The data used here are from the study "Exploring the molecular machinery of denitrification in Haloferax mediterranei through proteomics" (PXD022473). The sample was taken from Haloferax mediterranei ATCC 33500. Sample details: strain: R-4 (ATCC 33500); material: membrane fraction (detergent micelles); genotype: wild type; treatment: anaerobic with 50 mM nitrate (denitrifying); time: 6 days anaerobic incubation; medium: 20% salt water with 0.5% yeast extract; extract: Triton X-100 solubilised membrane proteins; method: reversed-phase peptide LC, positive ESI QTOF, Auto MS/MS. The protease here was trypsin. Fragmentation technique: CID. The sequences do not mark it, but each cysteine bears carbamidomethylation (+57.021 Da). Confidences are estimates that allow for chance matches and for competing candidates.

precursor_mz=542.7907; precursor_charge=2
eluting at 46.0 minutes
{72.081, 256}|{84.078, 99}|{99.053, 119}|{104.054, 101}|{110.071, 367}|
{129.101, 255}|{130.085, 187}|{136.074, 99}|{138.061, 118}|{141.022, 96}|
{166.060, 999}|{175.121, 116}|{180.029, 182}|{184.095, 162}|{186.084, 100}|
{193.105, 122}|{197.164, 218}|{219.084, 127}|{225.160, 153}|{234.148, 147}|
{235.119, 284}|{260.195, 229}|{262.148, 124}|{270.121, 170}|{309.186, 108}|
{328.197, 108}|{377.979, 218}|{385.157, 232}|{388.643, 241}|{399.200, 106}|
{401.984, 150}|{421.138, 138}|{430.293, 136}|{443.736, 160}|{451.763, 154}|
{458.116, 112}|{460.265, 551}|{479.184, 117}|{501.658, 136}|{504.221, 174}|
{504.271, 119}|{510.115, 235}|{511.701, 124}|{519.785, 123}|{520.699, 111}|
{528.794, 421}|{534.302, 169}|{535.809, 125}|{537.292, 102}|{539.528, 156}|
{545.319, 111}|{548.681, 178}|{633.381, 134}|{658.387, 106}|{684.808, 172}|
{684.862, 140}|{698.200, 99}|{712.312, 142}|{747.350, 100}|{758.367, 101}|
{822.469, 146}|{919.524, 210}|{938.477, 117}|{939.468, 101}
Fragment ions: 260.195 y2; 822.469 y7; 919.524 y8; 460.265 y8^2; 166.060 b1; 712.312 b6; 938.477 b8; 129.101 y1-18; 130.085 y1-17; 235.119 a2; 110.071 immonium H; 136.074 immonium Y
Best hit: [Formyl]-HPYTQGLLK (prob. 0.90)
Mods: formylation on the N-terminus
Monoisotopic mass: 1083.5713 Da
Intensity explained: 32%
From protein: Nickel import system ATP-binding protein NikD (oppD2, I3R0P3)
Taxon: Haloferax mediterranei
Neutral mass: 1083.567 Da
Stretches of unproven order: Y3-G6